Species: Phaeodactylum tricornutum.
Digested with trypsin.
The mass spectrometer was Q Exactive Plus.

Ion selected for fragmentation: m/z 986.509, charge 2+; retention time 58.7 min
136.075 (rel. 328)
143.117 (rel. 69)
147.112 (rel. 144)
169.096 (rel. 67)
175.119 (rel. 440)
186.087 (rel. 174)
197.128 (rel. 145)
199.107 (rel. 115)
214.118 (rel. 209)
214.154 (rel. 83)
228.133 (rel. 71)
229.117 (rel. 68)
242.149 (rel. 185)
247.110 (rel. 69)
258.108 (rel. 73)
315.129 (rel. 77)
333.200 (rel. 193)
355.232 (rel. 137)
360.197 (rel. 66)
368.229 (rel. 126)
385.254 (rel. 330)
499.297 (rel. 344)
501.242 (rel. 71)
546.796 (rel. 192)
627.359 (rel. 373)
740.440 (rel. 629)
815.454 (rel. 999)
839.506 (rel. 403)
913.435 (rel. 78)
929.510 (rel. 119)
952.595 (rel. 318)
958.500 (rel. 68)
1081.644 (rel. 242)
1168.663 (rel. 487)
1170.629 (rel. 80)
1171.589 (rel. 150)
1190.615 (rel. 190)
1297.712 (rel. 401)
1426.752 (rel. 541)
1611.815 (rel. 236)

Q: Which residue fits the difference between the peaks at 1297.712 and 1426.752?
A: Observed 129.040, residue mass 129.043, matched to glutamate (E).

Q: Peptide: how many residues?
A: Residue count: 18.

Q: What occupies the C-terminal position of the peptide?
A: That is arginine (R).

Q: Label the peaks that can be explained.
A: {"y1 +R": 175.119, "y3 +PI": 385.254, "y4 +N": 499.297, "y5 +Q": 627.359, "y6 +L": 740.440, "y7 +V": 839.506, "y8 +I": 952.595, "y9 +E": 1081.644, "y10 +S": 1168.663, "y11 +E": 1297.712, "y12 +E": 1426.752, "y14 +GQ": 1611.815, "b3 +VGG": 214.118, "y3-NH3": 368.229, "internal GQ": 186.087, "internal LQ-CO": 214.154, "internal LQ": 242.149, "internal QE": 258.108, "internal GQE": 315.129}

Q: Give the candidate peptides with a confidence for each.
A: VGGFGQEESEIVLQNPIR
Probability correct: 0.99

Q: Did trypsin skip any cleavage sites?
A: Count: 0.

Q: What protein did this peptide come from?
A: Cytochrome f (petA, A0T0C9), residues 262 to 279.

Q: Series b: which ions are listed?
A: b3.

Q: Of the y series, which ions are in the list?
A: y1, y3, y4, y5, y6, y7, y8, y9, y10, y11, y12 and y14.